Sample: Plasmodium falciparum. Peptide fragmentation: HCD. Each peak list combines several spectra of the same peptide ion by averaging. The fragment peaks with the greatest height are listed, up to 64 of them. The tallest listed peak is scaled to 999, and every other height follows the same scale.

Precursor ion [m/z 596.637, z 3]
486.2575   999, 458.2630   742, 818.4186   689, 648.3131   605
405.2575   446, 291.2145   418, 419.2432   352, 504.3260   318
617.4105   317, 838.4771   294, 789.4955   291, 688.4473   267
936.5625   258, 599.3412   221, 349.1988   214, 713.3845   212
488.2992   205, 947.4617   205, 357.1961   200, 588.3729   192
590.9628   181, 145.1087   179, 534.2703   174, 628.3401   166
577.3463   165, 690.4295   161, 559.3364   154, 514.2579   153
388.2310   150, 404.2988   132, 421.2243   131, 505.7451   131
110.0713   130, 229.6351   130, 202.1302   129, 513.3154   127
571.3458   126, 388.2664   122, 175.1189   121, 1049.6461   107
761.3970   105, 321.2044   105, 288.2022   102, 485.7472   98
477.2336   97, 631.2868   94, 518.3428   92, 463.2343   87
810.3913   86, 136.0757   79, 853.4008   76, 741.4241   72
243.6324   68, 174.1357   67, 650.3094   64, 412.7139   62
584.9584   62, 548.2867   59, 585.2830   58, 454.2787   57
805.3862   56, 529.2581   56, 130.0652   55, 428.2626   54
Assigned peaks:
y_1 +R 175.1189
y_2 +L 288.2022
y_3 +M 419.2432
y_4 +D 534.2703
y_5 +N 648.3131
y_6 +I 761.3970
y_7 +G 818.4186
y_8 +E 947.4617
b_1 +(+144.10)-G 202.1302
b_2 +F 349.1988
b_3 +H 486.2575
b_3(2+) 243.6324
b_4 +L 599.3412
b_5 +N 713.3845
b_5(2+) 357.1961
b_6(2+) +Q 421.2243
b_7(2+) +E 485.7472
b_8(2+) +G 514.2579
y_5-NH3 631.2868
y_9-H2O(2+) 529.2581
b_6-NH3(2+) 412.7139
b_7-NH3(2+) 477.2336
b_8-NH3(2+) 505.7451
a_1 174.1357
a_2 321.2044
a_3 458.2630
a_4 571.3458
precursor-NH3(3+) 590.9628
immonium H 110.0713
tag ion 145.1087
Likeliest peptide: (+144.10)-GFHLNQEGINDMLR
Certainty: very high, 99%
Modifications: an iTRAQ 4-plex tag on the N-terminus | Elemental formula: C74[13C]3H122N23[15N]O23S | Share of listed intensity explained: 56% | Backbone bonds with an ion: 13 of 13 | Order not fixed by the main ion series: none